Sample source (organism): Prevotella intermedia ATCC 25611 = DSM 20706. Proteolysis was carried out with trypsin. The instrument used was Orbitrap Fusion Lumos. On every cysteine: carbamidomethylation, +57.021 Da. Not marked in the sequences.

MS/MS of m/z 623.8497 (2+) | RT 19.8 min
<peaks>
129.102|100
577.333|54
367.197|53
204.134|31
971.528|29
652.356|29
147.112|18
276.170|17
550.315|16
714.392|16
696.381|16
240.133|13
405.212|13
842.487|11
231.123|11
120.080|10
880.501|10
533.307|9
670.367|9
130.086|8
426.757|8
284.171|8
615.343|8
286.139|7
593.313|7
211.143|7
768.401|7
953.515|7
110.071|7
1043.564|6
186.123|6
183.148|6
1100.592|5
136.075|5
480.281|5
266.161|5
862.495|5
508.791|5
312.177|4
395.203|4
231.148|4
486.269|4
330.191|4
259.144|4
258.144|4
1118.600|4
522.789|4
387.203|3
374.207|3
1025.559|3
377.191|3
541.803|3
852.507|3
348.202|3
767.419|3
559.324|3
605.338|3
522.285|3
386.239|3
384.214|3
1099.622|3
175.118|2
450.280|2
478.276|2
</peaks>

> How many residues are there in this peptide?
10 residues long.

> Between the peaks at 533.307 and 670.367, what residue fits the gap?
A residue mass of 137.059, that of histidine (H), matches the observed gap of 137.060.

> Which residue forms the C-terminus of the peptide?
Lysine (K).

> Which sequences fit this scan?
1. FKEKHPIYGK - confident

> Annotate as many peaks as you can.
129.102 = y1-H2O | 577.333 = y5 | 367.197 = y3 | 204.134 = y2 | 971.528 = y8 | 652.356 = b5-H2O | 147.112 = y1 | 276.170 = b2 | 550.315 = y9²⁺ | 714.392 = y6 | 240.133 = internal KE-H2O | 405.212 = b3 | 842.487 = y7 | 120.080 = immonium F | 880.501 = b7 | 533.307 = b4 | 670.367 = b5 | 130.086 = y1-NH3 | 211.143 = internal PI | 953.515 = y8-H2O | 110.071 = immonium H | 1043.564 = b8 | 186.123 = y2-H2O | 183.148 = internal PI-CO | 1100.592 = b9 | 136.075 = immonium Y | 480.281 = y4 | 266.161 = internal KH | 862.495 = b7-H2O | 395.203 = internal EKH | 486.269 = y8²⁺ | 259.144 = b2-NH3 | 258.144 = internal KE | 387.203 = b3-H2O | 374.207 = internal PIY | 1025.559 = b8-H2O | 377.191 = internal EKH-H2O | 852.507 = a7 | 348.202 = internal HPI | 767.419 = b6 | 522.285 = b8²⁺ | 386.239 = internal KEK | 384.214 = b6²⁺ | 1099.622 = y9

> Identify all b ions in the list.
b2, b3, b4, b5, b6, b7, b8 and b9.

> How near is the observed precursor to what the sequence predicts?
The mass error is -1.7 ppm, as the calculated m/z is 623.8508.